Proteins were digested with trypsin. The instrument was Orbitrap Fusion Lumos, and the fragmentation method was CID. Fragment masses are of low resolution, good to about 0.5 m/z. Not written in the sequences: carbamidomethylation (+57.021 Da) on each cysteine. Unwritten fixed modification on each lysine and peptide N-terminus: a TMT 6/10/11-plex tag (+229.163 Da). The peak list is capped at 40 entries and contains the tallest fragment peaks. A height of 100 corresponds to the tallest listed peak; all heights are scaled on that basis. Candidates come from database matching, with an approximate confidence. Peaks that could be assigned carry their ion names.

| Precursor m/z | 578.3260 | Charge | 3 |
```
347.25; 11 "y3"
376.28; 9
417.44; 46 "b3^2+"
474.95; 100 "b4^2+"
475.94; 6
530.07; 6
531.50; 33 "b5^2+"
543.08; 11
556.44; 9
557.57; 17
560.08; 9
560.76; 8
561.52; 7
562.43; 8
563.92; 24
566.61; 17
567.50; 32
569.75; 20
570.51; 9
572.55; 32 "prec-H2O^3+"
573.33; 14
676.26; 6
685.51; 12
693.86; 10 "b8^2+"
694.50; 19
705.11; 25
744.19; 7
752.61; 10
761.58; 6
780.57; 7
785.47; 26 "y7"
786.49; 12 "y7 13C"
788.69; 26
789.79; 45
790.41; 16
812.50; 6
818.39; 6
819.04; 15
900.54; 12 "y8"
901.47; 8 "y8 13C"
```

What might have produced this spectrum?
- MKDDLVPETAR (firm, 99%)

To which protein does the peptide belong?
Zinc finger protein 512B (ZNF512B, Q96KM6), residues 711 to 721.